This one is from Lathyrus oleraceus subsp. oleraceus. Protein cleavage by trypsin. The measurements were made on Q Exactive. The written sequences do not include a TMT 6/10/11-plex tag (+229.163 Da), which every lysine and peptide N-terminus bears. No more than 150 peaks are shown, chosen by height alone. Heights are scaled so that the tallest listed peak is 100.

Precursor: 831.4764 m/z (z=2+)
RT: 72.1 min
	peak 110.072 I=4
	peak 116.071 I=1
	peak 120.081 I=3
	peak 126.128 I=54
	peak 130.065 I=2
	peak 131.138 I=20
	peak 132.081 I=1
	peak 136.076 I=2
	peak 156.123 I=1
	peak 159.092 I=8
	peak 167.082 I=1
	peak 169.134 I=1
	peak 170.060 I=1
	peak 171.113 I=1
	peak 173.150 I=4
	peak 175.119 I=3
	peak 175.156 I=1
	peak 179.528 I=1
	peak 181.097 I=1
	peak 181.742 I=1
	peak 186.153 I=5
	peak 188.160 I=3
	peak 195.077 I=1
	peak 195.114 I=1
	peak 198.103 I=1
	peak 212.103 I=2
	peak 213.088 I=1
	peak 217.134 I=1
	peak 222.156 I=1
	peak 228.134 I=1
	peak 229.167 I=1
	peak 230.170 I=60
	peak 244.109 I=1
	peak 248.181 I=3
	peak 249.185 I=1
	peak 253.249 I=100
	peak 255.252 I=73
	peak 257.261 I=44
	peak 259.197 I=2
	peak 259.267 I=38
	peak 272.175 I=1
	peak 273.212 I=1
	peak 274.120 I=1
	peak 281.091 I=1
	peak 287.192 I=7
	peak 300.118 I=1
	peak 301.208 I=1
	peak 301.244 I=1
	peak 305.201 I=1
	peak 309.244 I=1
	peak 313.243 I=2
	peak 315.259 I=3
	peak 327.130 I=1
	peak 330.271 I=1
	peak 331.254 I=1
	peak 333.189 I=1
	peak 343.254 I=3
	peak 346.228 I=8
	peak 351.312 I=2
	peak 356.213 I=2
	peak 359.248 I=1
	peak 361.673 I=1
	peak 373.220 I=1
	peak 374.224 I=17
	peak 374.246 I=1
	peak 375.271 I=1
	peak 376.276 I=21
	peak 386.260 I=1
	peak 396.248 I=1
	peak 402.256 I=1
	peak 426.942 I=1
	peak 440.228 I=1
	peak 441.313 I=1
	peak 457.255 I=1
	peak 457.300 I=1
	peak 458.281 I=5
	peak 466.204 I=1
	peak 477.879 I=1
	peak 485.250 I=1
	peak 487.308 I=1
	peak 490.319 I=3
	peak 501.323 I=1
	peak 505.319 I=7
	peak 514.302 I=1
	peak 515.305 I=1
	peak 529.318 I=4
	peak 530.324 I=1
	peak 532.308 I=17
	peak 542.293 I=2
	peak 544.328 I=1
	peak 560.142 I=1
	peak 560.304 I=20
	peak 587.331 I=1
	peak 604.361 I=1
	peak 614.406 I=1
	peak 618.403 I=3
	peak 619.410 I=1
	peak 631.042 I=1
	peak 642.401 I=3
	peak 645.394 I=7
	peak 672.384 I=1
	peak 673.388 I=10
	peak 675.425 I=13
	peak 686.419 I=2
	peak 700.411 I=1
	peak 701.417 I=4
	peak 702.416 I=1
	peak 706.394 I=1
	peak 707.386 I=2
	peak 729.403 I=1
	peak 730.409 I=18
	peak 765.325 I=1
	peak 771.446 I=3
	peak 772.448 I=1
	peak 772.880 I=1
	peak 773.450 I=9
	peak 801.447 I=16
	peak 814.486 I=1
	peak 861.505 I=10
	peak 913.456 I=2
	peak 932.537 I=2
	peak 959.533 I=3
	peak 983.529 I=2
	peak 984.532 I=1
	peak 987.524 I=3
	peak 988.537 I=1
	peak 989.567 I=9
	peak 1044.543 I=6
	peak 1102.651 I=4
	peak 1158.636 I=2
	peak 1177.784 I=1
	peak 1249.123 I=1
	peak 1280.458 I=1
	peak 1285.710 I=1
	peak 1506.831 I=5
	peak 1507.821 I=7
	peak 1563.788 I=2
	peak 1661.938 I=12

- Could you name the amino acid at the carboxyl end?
  Residue: lysine (K).

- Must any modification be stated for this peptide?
  Negative.

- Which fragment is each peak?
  [(376.276, "y1 +K"), (505.319, "y2 +E"), (618.403, "y3 +L"), (675.425, "y4 +G"), (861.505, "y5 +W"), (932.537, "y6 +A"), (989.567, "y7 +G"), (1102.651, "y8 +L"), (287.192, "b1 +G"), (374.224, "b2 +S"), (560.304, "b3 +W"), (673.388, "b4 +L"), (730.409, "b5 +G"), (801.447, "b6 +A"), (987.524, "b7 +W"), (1044.543, "b8 +G"), (359.248, "y1-NH3"), (487.308, "y2-H2O"), (356.213, "b2-H2O"), (542.293, "b3-H2O"), (259.197, "a1"), (346.228, "a2"), (532.308, "a3"), (645.394, "a4"), (702.416, "a5"), (773.450, "a6"), (959.533, "a7"), (1661.938, "precursor"), (159.092, "W immonium"), (230.170, "tag ion"), (126.128, "reporter"), (131.138, "reporter"), (619.410, "y3 isotope")]

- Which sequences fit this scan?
  GSWLGAWGLEK (confident)

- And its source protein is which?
  Long chain acyl-CoA synthetase 8 (KIW84_053074, A0A9D4WRR2, Pisum sativum), residues 423 to 433.

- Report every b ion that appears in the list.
  b1, b2, b3, b4, b5, b6, b7 and b8.

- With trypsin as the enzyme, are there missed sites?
  Missed sites: 0.